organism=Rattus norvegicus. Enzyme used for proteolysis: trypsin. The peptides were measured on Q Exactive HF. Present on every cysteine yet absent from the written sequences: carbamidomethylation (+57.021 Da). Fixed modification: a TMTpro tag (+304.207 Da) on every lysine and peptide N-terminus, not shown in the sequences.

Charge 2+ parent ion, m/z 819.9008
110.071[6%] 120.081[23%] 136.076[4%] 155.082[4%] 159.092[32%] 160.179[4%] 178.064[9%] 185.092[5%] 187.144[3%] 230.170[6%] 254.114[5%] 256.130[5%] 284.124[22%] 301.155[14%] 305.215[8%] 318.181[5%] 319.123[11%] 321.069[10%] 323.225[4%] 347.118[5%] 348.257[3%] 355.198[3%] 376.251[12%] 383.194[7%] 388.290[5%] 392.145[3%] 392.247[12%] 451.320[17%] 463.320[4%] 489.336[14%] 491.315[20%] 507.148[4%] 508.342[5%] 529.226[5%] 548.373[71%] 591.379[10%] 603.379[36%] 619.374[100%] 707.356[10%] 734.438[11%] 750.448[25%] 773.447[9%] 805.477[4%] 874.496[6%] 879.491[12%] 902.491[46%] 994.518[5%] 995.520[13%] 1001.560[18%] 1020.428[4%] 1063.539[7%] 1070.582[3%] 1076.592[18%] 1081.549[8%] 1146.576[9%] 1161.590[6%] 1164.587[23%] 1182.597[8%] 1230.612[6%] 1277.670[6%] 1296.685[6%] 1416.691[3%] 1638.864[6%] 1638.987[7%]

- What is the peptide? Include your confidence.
  * SVQPGEVCCWL, probability 99%

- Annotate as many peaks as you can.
  immonium W (159.092) | int. PGE (284.124) | intact tag (305.215) | y2 (318.181) | int. PGEV (383.194) | b1 (392.247) | a2 (463.320) | b2 (491.315) | int. CCW (507.148) | a3 (591.379) | b3 (619.374) | b5 (773.447) | a6 (874.496) | b6 (902.491) | b7 (1001.560) | y8 (1020.428) | b8 (1161.590)